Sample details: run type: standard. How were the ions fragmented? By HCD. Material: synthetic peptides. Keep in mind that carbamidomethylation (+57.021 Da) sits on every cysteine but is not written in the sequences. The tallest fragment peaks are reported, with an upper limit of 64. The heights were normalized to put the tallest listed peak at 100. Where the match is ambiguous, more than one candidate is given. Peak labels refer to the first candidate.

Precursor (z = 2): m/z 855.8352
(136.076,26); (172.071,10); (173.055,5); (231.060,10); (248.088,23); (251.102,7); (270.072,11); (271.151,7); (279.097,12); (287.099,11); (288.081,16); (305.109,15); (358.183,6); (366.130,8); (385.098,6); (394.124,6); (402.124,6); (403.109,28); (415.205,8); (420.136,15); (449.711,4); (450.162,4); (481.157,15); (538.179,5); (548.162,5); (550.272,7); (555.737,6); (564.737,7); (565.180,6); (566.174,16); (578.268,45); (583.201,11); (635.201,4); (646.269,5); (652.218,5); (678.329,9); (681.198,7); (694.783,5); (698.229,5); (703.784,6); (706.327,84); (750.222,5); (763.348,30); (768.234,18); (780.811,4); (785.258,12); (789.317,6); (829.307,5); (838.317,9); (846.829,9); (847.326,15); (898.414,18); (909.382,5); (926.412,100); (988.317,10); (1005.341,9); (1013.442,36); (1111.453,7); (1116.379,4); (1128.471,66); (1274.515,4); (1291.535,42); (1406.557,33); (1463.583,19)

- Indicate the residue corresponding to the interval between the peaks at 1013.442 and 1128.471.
  Measured gap 115.029 versus residue mass 115.027: a match to aspartate (D).

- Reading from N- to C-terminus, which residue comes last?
  That is aspartate (D).

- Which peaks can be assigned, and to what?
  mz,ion
248.088,y2
305.109,y3
420.136,y4
583.201,y5
698.229,y6
785.258,y7
1005.341,y9
271.151,b2
358.183,b3
415.205,b4
578.268,b5
706.327,b6
763.348,b7
926.412,b8
1013.442,b9
1128.471,b10
564.737,b10++
1291.535,b11
646.269,b11++
1406.557,b12
703.784,b12++
1463.583,b13
789.317,b14++
231.060,y2-NH3
287.099,y3-H2O
288.081,y3-NH3
402.124,y4-H2O
403.109,y4-NH3
566.174,y5-NH3
681.198,y6-NH3
768.234,y7-NH3
988.317,y9-NH3
1116.379,y10-NH3
909.382,b8-NH3
1111.453,b10-NH3
555.737,b10-H2O++
1274.515,b11-NH3
694.783,b12-H2O++
550.272,a5
678.329,a6
898.414,a8
846.829,p-H2O++
847.326,p-NH3++
172.071,internal GN
173.055,internal DG
251.102,internal YS
279.097,internal DY
366.130,internal YSD
394.124,internal DYD
450.162,internal YDGN
481.157,internal SDYD
136.076,imm Y

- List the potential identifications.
  RNSGYQGYSDYDGND
How sure: almost certain, 99%

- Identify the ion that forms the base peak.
  mz=926.412; ion=b8; description=the first 8 residues (RNSGYQGY), charge 1+